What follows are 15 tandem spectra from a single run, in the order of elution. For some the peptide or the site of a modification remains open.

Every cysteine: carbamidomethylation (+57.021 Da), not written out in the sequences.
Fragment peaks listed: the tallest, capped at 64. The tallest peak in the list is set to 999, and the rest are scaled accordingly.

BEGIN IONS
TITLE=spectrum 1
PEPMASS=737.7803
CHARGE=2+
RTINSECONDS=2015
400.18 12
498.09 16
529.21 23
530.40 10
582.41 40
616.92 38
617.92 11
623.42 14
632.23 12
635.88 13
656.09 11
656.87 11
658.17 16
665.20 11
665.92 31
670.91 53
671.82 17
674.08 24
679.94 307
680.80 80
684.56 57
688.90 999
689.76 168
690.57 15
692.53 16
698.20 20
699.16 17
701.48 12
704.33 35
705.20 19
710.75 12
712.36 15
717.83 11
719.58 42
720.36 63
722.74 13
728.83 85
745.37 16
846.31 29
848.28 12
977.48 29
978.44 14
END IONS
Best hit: SGS(ph)GEMTSEGSHTK (confidence 0.85); S(ph)GSGEMTSEGSHTK (confidence 0.15)
These differ only in where the modification sits.
Error: +1.2 ppm; Share of listed intensity explained: 55%; Stretches of unproven order: S1-G2, G4-E5, T7-E9, G10-K14
Annotated peaks for the leading candidate: 400.18 = b5-H3PO4, 529.21 = y5, 530.40 = y5 iso1, 582.41 = y11^2, 616.92 = y12-H3PO4^2, 632.23 = b7-H3PO4, 665.92 = y12^2, 688.90 = p-H3PO4^2, 728.83 = p-H2O^2, 846.31 = y8, 848.28 = b9-H3PO4, 977.48 = y9, 978.44 = y9 iso1

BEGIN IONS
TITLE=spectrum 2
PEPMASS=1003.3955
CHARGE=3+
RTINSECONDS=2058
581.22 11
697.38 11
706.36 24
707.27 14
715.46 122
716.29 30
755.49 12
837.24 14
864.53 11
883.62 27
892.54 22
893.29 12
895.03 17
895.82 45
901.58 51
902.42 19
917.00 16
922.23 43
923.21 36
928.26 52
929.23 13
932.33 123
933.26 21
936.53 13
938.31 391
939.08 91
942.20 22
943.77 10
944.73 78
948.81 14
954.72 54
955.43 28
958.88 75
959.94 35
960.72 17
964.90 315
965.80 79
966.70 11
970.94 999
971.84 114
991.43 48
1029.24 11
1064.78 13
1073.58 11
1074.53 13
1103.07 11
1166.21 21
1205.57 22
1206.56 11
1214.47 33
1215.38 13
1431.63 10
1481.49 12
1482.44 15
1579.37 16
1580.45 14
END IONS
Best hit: KGS(ph)LDS(ph)DNDDEKDPQHSSNATHHADK (confidence 0.90)
Error: +0.9 ppm; Share of listed intensity explained: 40%; Stretches of unproven order: K1-D5, S6-D9, E11-D13, P14-K26
Annotated peaks: 715.46 = y13^2, 901.58 = y16^2, 928.26 = y25-H3PO4^3, 958.88 = y17^2, 970.94 = p-H3PO4^3, 1205.57 = y21-H2O^2, 1214.47 = y21^2

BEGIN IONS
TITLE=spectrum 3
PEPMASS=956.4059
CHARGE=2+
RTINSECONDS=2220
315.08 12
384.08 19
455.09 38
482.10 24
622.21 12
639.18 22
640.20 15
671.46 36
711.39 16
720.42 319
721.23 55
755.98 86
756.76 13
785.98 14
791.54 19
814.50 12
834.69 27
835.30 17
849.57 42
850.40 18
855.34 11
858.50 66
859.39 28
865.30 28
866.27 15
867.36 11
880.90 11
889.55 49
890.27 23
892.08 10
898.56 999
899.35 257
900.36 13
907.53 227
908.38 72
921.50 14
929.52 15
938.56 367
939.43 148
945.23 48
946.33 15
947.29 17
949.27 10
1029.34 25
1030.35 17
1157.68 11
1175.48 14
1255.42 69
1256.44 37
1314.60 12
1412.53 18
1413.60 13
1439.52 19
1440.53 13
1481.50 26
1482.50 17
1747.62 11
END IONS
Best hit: ENSAAPS(ph)PGRPQSAS(ph)PAK (confidence 0.90); ENSAAPSPGRPQS(ph)AS(ph)PAK (confidence 0.05)
These differ only in where the modification sits.
Error: +2.5 ppm; Share of listed intensity explained: 24%; Stretches of unproven order: E1-A4, P6-R10, P11-A14, S15-K18
Annotated peaks for the leading candidate: 482.10 = y4, 639.18 = b7-H3PO4, 720.42 = y13^2, 755.98 = y14^2, 865.30 = y8, 866.27 = y8 iso1, 907.53 = p-H3PO4^2, 1029.34 = b10-H2O, 1255.42 = b12-NH3, 1256.44 = b12-NH3 iso1

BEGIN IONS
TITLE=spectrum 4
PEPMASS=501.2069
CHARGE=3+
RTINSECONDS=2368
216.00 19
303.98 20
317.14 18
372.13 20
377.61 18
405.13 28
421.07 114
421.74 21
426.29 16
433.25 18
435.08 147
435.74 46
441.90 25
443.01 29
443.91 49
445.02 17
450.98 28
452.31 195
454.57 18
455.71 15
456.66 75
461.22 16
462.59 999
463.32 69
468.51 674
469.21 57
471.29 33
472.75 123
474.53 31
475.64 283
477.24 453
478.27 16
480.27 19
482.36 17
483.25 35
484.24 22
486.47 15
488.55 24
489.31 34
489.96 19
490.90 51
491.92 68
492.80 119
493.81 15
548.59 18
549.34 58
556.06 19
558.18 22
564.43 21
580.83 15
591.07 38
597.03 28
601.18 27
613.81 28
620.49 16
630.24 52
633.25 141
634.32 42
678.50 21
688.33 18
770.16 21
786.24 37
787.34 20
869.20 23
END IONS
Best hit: QSNASS(ph)DVEVEEK (confidence 0.50); QS(ph)NASSDVEVEEK (confidence 0.20); QSNAS(ph)SDVEVEEK (confidence 0.15)
These differ only in where the modification sits.
Annotated peaks for the leading candidate: 405.13 = y3, 435.08 = b8^2, 468.51 = p-H3PO4^3, 549.34 = b10^2, 613.81 = b11^2, 633.25 = y5, 634.32 = y5 iso1, 770.16 = b7, 869.20 = b8

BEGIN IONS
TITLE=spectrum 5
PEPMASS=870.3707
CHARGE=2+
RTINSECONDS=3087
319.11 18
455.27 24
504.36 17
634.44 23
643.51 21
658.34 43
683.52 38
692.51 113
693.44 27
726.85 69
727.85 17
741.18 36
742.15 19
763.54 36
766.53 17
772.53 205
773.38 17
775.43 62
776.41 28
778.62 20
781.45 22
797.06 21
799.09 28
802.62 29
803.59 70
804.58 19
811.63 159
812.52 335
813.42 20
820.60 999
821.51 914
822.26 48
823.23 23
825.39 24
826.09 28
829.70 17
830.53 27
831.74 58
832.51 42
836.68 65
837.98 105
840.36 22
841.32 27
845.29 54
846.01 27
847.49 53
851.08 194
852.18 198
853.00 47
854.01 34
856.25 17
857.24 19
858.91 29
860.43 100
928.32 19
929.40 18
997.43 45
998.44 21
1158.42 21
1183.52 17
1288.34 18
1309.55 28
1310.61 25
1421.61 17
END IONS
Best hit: S(ph)RTASLTSAAS(ph)IDGSR (confidence 0.30); SRTAS(ph)LTSAAS(ph)IDGSR (confidence 0.15); SRT(ph)ASLTSAAS(ph)IDGSR (confidence 0.10); S(ph)RTASLTS(ph)AASIDGSR (confidence 0.05)
These differ only in where the modification sits.
Annotated peaks for the leading candidate: 319.11 = y3, 658.34 = y13^2, 845.29 = y9-H3PO4, 1421.61 = b13

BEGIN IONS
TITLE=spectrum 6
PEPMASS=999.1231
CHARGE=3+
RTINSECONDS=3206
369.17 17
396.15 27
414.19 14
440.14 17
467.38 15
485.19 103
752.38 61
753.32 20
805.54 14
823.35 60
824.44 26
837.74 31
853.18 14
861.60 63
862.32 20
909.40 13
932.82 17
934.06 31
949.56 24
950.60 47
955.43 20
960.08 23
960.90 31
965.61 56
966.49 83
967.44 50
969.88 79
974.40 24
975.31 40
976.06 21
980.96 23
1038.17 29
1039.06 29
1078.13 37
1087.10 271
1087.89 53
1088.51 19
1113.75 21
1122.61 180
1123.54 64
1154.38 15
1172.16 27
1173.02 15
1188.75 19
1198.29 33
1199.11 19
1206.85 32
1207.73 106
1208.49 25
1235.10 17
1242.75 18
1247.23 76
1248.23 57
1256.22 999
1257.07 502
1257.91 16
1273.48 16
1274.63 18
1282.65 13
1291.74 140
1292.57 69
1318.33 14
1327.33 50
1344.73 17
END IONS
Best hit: AEAAAAPAVAPGPAQPGHVS(ph)PTPATTS(ph)PGEK (confidence 0.65); AEAAAAPAVAPGPAQPGHVS(ph)PTPATT(ph)SPGEK (confidence 0.05); AEAAAAPAVAPGPAQPGHVS(ph)PTPAT(ph)TSPGEK (confidence 0.05)
These differ only in where the modification sits.
Annotated peaks for the leading candidate: 396.15 = b5-H2O, 485.19 = b6, 752.38 = b9, 753.32 = b9 iso1, 823.35 = b10, 824.44 = b10 iso1, 960.90 = y19-H3PO4^2, 1087.10 = y21^2, 1122.61 = y22^2, 1172.16 = y23^2, 1207.73 = y24^2, 1256.22 = y25^2, 1291.74 = y26^2, 1327.33 = y27^2

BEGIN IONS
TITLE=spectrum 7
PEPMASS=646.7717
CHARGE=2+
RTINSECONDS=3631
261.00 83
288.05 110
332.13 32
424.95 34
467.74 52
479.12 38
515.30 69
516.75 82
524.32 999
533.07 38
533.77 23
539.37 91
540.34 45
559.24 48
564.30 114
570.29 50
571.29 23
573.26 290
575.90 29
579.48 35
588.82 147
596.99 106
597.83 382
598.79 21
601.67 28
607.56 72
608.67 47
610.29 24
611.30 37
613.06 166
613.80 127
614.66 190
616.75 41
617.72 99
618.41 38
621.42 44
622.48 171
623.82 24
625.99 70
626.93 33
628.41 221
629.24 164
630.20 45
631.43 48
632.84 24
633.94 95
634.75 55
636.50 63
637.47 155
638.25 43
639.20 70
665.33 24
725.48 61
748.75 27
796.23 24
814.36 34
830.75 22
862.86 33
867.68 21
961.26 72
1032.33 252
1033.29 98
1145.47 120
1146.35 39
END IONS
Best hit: RVSS(ph)GSCFALE (confidence 0.45); RVS(ph)SGSCFALE (confidence 0.35); RVSSGS(ph)CFALE (confidence 0.15)
These differ only in where the modification sits.
Annotated peaks for the leading candidate: 261.00 = y2, 332.13 = y3, 467.74 = b9-H3PO4^2, 479.12 = y4, 516.75 = b9^2, 524.32 = b10-H3PO4^2, 573.26 = b10^2, 597.83 = p-H3PO4^2, 637.47 = p-H2O^2, 639.20 = y5, 796.23 = b7-H2O, 814.36 = b7, 961.26 = b8, 1032.33 = b9, 1033.29 = b9 iso1, 1145.47 = b10, 1146.35 = b10 iso1

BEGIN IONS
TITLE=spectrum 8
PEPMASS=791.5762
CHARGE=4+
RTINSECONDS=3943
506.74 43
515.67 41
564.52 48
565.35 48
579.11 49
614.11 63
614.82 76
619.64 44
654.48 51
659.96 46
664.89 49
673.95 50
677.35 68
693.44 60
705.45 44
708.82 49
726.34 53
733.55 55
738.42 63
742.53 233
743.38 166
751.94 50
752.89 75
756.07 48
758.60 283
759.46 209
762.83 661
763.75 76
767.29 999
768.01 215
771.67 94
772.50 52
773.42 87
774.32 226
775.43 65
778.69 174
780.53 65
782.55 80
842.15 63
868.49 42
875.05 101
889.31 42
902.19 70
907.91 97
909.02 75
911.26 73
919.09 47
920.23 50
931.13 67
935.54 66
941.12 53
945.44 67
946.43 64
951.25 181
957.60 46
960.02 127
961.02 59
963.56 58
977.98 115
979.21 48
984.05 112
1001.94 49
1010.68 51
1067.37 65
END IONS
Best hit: DNDDDQSDKGTY(ph)TIELENPNSEEVEAR (confidence 0.50); DNDDDQS(ph)DKGTYTIELENPNSEEVEAR (confidence 0.20); DNDDDQSDKGT(ph)YTIELENPNSEEVEAR (confidence 0.05)
These differ only in where the modification sits.
Annotated peaks for the leading candidate: 758.60 = y13^2, 977.98 = y16-H2O^2

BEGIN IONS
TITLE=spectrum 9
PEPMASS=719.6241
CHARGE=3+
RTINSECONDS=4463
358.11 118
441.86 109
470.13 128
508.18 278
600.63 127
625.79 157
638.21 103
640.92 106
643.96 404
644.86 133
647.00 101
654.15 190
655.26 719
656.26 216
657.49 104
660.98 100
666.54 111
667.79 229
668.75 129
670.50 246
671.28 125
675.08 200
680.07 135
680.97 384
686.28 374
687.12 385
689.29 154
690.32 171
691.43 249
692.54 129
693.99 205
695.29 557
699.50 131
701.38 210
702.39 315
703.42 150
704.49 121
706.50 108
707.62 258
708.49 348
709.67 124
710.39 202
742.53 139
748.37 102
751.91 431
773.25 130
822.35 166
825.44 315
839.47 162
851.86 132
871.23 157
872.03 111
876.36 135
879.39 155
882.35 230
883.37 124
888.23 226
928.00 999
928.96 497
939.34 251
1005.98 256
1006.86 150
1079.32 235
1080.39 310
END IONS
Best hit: GASS(ph)PDM(ox)EPSYGGGLFDM(ox)VK (confidence 0.65); GAS(ph)SPDM(ox)EPSYGGGLFDM(ox)VK (confidence 0.20)
These differ only in where the modification sits.
Annotated peaks for the leading candidate: 441.86 = y8^2, 470.13 = y9^2, 508.18 = y4, 638.21 = b12^2 or y5-NH3, 643.96 = y12^2, 655.26 = y5, 656.26 = y5 iso1, 687.12 = p-H3PO4^3, 695.29 = b14^2, 708.49 = y13^2, 751.91 = b15^2, 773.25 = b8-H3PO4, 825.44 = y7 or b16^2, 839.47 = y15^2, 871.23 = b8, 882.35 = y8, 883.37 = y8 iso1, 939.34 = y9, 1005.98 = b19^2 or y18-H2O^2

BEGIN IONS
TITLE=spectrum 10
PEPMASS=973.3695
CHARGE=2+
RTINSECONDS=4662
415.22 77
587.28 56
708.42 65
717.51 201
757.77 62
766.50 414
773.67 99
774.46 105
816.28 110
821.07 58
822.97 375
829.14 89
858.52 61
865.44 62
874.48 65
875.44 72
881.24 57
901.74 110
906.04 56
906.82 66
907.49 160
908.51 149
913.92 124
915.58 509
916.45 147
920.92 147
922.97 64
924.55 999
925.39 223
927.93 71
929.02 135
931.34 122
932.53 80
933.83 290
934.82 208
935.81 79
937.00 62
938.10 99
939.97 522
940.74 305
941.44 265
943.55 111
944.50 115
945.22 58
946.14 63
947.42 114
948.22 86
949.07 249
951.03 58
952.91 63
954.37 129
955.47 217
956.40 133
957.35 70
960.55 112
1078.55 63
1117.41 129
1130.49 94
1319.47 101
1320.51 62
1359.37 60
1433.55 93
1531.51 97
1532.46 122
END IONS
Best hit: WDLPDSDWDNDSS(ph)SAR (confidence 0.35); WDLPDSDWDNDSSS(ph)AR (confidence 0.30); WDLPDSDWDNDS(ph)SSAR (confidence 0.30)
These differ only in where the modification sits.
Annotated peaks for the leading candidate: 415.22 = b3, 587.28 = y5, 717.51 = y13-H3PO4^2 or y12^2, 766.50 = y13^2, 816.28 = y7, 822.97 = y14^2, 829.14 = b7, 924.55 = p-H3PO4^2, 931.34 = y8, 932.53 = y8 iso1, 1117.41 = y9, 1130.49 = b9, 1319.47 = y11, 1320.51 = y11 iso1, 1359.37 = b11, 1433.55 = y13-H3PO4, 1531.51 = y13

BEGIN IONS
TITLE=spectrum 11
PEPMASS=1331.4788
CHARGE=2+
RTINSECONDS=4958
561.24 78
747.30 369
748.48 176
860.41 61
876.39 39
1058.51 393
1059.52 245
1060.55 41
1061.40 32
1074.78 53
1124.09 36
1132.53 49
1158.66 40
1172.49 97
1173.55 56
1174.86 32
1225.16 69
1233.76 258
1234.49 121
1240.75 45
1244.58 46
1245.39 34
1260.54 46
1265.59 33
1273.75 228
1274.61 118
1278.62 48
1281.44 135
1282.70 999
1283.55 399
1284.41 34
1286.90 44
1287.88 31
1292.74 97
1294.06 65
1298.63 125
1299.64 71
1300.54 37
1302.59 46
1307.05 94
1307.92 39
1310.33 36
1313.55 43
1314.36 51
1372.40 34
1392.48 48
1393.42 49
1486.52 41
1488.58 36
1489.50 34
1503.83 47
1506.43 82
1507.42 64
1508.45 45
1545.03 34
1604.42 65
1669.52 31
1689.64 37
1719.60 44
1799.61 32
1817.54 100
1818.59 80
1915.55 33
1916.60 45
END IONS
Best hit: GDEDFQS(ph)DSDS(ph)FNPTLWEEQR (confidence 0.60); GDEDFQSDS(ph)DS(ph)FNPTLWEEQR (confidence 0.25)
These differ only in where the modification sits.
Annotated peaks for the leading candidate: 561.24 = y4, 747.30 = y5, 748.48 = y5 iso1, 860.41 = y6, 876.39 = b8-H3PO4, 1058.51 = y8, 1059.52 = y8 iso1, 1172.49 = y9, 1173.55 = y9 iso1, 1282.70 = p-H3PO4^2, 1302.59 = y10-NH3, 1392.48 = b12-H3PO4, 1393.42 = b12-H3PO4 iso1, 1486.52 = y11, 1506.43 = b13-H3PO4, 1507.42 = b13-H3PO4 iso1, 1604.42 = b13, 1817.54 = b16-H3PO4, 1818.59 = b16-H3PO4 iso1, 1915.55 = b16, 1916.60 = b16 iso1

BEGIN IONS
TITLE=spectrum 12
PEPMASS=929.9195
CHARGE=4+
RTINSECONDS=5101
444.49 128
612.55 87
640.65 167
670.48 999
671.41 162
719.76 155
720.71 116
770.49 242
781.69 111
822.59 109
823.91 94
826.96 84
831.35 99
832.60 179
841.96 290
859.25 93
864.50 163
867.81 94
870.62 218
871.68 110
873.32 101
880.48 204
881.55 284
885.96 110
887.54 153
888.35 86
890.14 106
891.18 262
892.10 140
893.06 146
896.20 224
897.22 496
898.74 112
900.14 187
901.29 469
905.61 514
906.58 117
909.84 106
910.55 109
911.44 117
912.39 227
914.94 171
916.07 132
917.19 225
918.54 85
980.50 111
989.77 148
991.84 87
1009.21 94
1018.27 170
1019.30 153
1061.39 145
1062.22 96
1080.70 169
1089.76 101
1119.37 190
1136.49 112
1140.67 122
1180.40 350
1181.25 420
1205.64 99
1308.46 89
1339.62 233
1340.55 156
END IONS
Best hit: VGLVEDS(ph)PSTAGDGDDSPVVSLTVPSTS(ph)PPSSSGLSR (confidence 0.50); VGLVEDSPS(ph)TAGDGDDSPVVSLTVPSTS(ph)PPSSSGLSR (confidence 0.10); VGLVEDS(ph)PSTAGDGDDSPVVSLTVPST(ph)SPPSSSGLSR (confidence 0.05); VGLVEDS(ph)PSTAGDGDDSPVVSLTVPS(ph)TSPPSSSGLSR (confidence 0.05)
These differ only in where the modification sits.
Annotated peaks for the leading candidate: 670.48 = y13^2, 770.49 = y15^2, 887.54 = y9, 888.35 = y9 iso1, 891.18 = b19-H3PO4^2, 905.61 = p-H3PO4^4, 1018.27 = y20^2, 1089.76 = b22^2, 1136.49 = b11, 1180.40 = b24-H2O^2, 1308.46 = b13, 1339.62 = y13, 1340.55 = y13 iso1

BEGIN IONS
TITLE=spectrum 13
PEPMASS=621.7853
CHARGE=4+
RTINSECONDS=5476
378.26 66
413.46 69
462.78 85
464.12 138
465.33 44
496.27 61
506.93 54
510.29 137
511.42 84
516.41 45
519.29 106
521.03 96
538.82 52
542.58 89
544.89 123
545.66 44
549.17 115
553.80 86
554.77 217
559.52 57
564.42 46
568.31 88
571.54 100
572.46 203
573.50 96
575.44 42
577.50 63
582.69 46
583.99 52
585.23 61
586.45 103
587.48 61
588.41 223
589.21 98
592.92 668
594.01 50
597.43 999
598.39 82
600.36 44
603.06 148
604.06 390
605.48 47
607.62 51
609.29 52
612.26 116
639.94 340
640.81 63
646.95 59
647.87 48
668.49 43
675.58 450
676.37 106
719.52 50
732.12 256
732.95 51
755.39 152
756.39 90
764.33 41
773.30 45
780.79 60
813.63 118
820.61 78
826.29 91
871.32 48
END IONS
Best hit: TFCGT(ph)PDYIAPEIIAYQPYGK (confidence 0.60); T(ph)FCGTPDYIAPEIIAYQPYGK (confidence 0.30)
These differ only in where the modification sits.
Annotated peaks for the leading candidate: 464.12 = y4, 549.17 = b5-H3PO4, 554.77 = b10-H3PO4^2, 597.43 = p-H3PO4^4, 604.06 = b10^2, 639.94 = y11^2, 675.58 = y12^2, 732.12 = y13^2, 755.39 = y6, 756.39 = y6 iso1, 813.63 = y14^2, 826.29 = y7

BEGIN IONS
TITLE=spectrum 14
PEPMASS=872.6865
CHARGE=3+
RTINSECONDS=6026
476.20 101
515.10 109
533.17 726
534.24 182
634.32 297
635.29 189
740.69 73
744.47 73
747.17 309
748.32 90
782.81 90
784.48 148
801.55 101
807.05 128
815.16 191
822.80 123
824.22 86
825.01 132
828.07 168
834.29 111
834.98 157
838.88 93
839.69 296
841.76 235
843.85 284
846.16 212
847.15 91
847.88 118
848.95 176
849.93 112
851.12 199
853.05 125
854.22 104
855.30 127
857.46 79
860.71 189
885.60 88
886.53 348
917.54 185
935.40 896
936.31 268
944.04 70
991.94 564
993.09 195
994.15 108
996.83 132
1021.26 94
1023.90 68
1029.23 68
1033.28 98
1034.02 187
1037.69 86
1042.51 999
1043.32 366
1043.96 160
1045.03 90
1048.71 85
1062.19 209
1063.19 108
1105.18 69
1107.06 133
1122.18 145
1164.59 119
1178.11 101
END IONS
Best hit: YVEDTDGS(ph)S(ph)PEDLMAVLTGAEEK (confidence 0.45); YVEDT(ph)DGSS(ph)PEDLMAVLTGAEEK (confidence 0.30); Y(ph)VEDTDGSS(ph)PEDLMAVLTGAEEK (confidence 0.05); YVEDT(ph)DGS(ph)SPEDLMAVLTGAEEK (confidence 0.05)
These differ only in where the modification sits.
Annotated peaks for the leading candidate: 476.20 = y4, 533.17 = y5, 534.24 = y5 iso1, 634.32 = y6, 747.17 = y7, 748.32 = y7 iso1, 917.54 = y9, 935.40 = b16^2, 991.94 = b17^2, 1042.51 = b18^2, 1122.18 = b21-H3PO4^2

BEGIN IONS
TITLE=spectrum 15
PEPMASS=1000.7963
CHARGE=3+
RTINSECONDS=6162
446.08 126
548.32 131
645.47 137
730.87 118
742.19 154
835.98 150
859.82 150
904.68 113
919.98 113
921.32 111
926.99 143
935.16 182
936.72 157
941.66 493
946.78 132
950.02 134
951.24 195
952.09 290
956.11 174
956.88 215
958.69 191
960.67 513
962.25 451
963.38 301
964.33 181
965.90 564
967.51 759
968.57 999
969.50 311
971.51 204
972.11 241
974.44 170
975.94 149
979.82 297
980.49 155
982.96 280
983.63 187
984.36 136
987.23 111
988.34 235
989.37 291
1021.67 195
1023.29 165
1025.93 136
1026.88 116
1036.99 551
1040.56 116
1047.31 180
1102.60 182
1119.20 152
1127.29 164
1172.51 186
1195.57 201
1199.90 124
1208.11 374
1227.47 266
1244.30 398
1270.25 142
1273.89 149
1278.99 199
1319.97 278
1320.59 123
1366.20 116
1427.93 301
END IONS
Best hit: DSELS(ph)PPTSAPSLVSFDDLAELTGQDTK (confidence 0.70); DS(ph)ELSPPTSAPSLVSFDDLAELTGQDTK (confidence 0.10); DSELSPPTS(ph)APSLVSFDDLAELTGQDTK (confidence 0.05)
These differ only in where the modification sits.
Annotated peaks for the leading candidate: 548.32 = y5, 919.98 = y17^2, 962.25 = y9, 1172.51 = y11-H2O, 1195.57 = y23^2, 1278.99 = y24^2, 1319.97 = b25^2, 1427.93 = b27^2

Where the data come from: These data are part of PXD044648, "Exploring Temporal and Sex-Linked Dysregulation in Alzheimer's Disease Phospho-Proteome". The material is from Mus musculus. Global hippocampal phosphoproteome profiling of the 5XFAD familial Alzheimer's disease mouse model versus wild-type mice across three ages (three, six and nine months) with equal numbers of males and females. These runs belong to the nine-month time point. Conditions of this sample: material: hippocampus; time: 9 months of age; extract: TiO2-enriched phosphopeptides. Digestion enzyme: trypsin. Run on LTQ Orbitrap Elite, fragmented with CID. Fragments were measured at unit resolution, so match them within 0.5 m/z.